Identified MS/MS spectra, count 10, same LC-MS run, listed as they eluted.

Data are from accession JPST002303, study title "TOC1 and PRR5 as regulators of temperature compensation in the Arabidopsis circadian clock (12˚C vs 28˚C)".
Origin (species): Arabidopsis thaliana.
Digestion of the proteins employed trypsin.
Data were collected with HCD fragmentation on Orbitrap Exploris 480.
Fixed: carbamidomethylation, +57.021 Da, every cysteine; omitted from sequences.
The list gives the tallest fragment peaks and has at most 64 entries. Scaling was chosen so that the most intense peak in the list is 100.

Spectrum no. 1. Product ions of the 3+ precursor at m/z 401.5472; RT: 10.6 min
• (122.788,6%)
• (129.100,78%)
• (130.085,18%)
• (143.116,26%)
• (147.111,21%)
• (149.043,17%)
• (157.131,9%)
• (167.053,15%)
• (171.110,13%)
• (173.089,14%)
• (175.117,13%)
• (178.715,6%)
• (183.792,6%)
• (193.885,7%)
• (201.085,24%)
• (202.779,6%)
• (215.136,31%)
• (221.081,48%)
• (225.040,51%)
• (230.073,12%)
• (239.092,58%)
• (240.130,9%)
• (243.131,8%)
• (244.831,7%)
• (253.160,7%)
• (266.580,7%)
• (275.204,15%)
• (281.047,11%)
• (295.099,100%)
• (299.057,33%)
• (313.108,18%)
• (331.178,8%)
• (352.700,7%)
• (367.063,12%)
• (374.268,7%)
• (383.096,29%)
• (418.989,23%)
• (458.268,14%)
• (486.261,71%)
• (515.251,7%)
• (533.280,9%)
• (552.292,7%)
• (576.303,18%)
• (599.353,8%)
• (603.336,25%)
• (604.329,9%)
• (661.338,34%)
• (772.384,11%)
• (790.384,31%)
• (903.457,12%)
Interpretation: VAEIEGAEKEK (near certain, 98%)
Fragment assignments: {"y1-18": 129.100, "y1-17": 130.085, "a2": 143.116, "y1": 147.111, "b2": 171.110, "y6^2": 331.178, "y4": 533.280, "y10^2": 552.292, "y5": 604.329, "y6": 661.338, "y7-18": 772.384, "y7": 790.384, "y8": 903.457}

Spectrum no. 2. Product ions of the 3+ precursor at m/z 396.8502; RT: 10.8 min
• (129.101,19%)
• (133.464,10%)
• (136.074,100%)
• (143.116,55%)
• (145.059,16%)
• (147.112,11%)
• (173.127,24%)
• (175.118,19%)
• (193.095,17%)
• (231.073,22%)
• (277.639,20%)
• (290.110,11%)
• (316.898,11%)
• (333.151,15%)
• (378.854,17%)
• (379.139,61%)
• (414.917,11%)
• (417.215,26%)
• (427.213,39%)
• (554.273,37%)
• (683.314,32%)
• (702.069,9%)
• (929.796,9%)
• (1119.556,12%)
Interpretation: DGYGIEHQNR (near certain, 99%)
Fragment assignments: {"immonium Y": 136.074, "a2": 145.059, "y1": 175.118, "y4^2": 277.639, "y3": 417.215, "y7^2": 427.213, "y4": 554.273, "y5": 683.314}

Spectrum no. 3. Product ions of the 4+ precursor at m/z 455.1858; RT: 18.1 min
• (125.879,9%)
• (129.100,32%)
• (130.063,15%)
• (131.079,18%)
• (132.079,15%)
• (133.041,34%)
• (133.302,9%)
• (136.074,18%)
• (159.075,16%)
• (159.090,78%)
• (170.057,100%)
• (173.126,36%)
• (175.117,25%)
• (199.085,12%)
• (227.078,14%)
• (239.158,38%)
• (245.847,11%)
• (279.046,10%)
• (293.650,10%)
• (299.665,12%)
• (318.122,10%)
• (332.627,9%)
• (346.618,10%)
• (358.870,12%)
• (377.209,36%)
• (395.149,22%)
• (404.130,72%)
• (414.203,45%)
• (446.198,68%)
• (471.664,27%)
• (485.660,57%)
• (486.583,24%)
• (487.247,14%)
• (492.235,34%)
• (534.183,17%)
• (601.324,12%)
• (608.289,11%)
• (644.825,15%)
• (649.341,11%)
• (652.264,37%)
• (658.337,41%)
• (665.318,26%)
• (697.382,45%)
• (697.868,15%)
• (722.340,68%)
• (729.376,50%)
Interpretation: HCCPHDYPVCDTTR (near certain, 99%)
Fragment assignments: {"immonium C(cam)": 133.041, "immonium Y": 136.074, "y1": 175.117, "y5-17^2": 318.122, "b5^2": 346.618, "y3": 377.209, "b6^2": 404.130, "b7^2": 485.660, "y4": 492.235, "b8^2": 534.183, "y5": 652.264}

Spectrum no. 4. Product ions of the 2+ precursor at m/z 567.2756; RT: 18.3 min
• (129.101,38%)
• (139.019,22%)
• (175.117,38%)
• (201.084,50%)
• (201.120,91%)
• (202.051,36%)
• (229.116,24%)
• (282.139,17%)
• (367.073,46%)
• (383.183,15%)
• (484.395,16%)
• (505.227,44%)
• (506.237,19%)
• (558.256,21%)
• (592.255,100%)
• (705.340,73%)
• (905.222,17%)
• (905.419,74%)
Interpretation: EVAELSGGSER (very likely, 90%)
Fragment assignments: {"y1": 175.117, "AE internal": 201.084, "a2": 201.120, "b2": 229.116, "b3-18": 282.139, "y5": 505.227, "prec-18^2": 558.256, "y6": 592.255, "y7": 705.340, "y9": 905.419}

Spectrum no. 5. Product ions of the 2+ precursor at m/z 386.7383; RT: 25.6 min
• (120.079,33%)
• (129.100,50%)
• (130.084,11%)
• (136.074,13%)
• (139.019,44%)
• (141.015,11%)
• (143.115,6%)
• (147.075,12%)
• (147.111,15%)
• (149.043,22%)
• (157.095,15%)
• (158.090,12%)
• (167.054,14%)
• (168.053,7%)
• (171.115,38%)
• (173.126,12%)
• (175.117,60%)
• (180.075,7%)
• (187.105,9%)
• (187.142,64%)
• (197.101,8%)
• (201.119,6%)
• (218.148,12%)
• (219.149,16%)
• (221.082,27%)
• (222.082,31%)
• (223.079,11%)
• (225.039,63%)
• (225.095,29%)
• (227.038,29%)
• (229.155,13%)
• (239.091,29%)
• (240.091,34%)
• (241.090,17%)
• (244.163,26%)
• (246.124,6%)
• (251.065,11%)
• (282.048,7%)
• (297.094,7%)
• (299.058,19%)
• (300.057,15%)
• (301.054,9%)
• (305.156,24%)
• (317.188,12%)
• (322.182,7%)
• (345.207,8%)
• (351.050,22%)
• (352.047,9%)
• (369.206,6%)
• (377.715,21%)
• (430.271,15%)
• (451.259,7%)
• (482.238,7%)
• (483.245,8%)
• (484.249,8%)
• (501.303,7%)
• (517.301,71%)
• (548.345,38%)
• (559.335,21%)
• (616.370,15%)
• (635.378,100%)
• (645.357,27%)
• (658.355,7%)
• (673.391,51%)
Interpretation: VGVSIAAR (near certain, 99%)
Fragment assignments: {"a2": 129.100, "b2": 157.095, "y1-17": 158.090, "y1": 175.117, "y3": 317.188, "y4": 430.271, "y5": 517.301, "y6": 616.370, "y7": 673.391}

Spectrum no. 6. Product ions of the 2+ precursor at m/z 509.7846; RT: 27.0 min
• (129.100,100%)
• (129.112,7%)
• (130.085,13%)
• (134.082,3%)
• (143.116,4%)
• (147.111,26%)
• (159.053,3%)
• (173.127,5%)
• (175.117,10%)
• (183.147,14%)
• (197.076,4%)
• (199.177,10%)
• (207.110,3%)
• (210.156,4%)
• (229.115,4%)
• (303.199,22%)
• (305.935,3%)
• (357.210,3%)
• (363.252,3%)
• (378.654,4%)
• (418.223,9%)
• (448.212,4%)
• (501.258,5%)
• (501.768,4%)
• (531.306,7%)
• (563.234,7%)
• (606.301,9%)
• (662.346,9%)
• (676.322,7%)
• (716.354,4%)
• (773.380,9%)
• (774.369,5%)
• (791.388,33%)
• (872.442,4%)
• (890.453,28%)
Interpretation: KVEMLDGVK (near certain, 99%)
Fragment assignments: {"y1-18": 129.100, "y1-17": 130.085, "y1": 147.111, "b2-18": 210.156, "VE internal": 229.115, "y3": 303.199, "b3": 357.210, "y4": 418.223, "prec-17^2": 501.258, "y5": 531.306, "y6": 662.346, "b6": 716.354, "b7": 773.380, "y7-17": 774.369, "y7": 791.388, "b8": 872.442, "y8": 890.453}

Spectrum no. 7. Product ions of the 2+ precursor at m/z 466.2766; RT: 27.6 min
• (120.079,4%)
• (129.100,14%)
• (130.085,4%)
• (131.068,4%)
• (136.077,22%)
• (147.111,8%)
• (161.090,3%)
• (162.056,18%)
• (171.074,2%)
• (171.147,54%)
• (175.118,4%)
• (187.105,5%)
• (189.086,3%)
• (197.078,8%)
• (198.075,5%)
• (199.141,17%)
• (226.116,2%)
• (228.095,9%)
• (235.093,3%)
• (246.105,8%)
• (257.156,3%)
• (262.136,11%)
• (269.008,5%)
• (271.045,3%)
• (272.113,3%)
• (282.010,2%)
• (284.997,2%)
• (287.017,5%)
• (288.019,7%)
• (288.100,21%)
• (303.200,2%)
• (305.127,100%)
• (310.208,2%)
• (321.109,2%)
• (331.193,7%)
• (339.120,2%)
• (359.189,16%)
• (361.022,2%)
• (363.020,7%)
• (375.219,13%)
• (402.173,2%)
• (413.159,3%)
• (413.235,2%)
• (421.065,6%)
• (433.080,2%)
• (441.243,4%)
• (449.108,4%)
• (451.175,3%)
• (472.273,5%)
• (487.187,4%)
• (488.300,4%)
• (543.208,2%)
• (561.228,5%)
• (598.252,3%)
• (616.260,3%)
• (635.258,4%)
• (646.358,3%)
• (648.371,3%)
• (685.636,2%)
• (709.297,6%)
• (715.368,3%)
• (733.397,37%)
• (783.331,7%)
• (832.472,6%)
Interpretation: VVSSAIIDK (near certain, 99%)
Fragment assignments: {"y1-18": 129.100, "y1-17": 130.085, "y1": 147.111, "a2": 171.147, "b2": 199.141, "SSA-18 internal": 228.095, "SSA internal": 246.105, "y2": 262.136, "SSAI internal": 359.189, "y3": 375.219, "AIID internal": 413.235, "y4": 488.300, "y7": 733.397, "y8": 832.472}

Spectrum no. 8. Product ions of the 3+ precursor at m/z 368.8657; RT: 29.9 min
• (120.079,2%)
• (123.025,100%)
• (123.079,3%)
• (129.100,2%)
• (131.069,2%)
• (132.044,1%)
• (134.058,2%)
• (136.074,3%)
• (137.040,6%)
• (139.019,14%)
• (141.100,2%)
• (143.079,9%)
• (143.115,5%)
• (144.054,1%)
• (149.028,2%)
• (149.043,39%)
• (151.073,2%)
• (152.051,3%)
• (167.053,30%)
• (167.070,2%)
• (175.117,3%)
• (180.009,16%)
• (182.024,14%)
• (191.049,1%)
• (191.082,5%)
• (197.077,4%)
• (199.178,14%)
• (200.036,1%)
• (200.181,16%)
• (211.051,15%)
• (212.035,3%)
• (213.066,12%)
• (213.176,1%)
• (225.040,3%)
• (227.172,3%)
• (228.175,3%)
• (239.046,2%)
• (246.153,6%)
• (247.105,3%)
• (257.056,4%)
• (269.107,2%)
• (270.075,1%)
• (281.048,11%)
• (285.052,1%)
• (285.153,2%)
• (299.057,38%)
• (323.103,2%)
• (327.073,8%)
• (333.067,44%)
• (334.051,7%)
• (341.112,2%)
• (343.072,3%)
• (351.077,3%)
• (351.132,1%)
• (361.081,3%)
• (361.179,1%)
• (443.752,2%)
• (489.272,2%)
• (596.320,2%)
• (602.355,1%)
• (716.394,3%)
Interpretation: SMGINLKDAR (very likely, 90%)
Fragment assignments: {"y1": 175.117, "a2": 191.082, "y2": 246.153, "y3": 361.179, "y8^2": 443.752, "y4": 489.272, "y5": 602.355, "y6": 716.394}

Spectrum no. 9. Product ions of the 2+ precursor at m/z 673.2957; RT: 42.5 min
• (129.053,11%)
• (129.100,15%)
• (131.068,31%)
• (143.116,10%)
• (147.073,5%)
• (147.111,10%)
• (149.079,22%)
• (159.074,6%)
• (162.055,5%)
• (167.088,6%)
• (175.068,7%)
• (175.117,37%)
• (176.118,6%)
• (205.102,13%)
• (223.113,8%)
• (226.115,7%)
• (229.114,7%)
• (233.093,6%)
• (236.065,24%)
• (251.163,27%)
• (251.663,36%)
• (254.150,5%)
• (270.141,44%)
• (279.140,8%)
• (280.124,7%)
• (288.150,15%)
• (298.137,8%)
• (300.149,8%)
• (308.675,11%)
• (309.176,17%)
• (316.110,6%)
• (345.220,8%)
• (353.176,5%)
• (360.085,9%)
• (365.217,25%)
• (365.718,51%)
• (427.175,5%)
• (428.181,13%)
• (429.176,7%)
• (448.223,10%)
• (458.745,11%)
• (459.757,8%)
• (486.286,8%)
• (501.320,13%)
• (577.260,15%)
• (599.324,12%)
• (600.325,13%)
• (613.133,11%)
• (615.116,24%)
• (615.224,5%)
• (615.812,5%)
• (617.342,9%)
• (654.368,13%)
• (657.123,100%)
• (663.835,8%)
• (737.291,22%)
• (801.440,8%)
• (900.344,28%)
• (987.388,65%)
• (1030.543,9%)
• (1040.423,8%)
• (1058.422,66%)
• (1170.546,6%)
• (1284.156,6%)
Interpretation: SSIASYCESWR (near certain, 99%)
Fragment assignments: {"a2": 147.073, "b2": 175.068, "y1": 175.117, "y1 isotope": 176.118, "b3-18": 270.141, "b3": 288.150, "y3": 448.223, "y4": 577.260, "y5": 737.291, "y6": 900.344, "y7": 987.388, "y8": 1058.422}

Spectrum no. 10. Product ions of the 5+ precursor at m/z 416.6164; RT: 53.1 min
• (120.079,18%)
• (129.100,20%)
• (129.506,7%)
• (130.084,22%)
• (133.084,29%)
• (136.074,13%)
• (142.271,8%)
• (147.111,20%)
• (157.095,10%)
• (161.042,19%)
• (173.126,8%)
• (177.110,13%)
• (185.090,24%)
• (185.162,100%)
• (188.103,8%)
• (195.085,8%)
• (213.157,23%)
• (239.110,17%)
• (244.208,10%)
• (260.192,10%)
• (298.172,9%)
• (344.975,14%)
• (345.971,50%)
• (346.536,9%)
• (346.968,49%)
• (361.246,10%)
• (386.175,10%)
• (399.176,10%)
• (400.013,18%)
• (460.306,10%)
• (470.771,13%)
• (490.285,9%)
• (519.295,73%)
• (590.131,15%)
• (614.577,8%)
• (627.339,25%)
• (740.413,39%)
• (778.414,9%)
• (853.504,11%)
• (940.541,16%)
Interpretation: THFEAGDDRAKEYVSLLK (very likely, 90%)
Fragment assignments: {"immonium F": 120.079, "y1-18": 129.100, "y1-17": 130.084, "immonium Y": 136.074, "y1": 147.111, "b2": 239.110, "y2": 260.192, "b3": 386.175, "y4": 460.306, "y8^2": 490.285}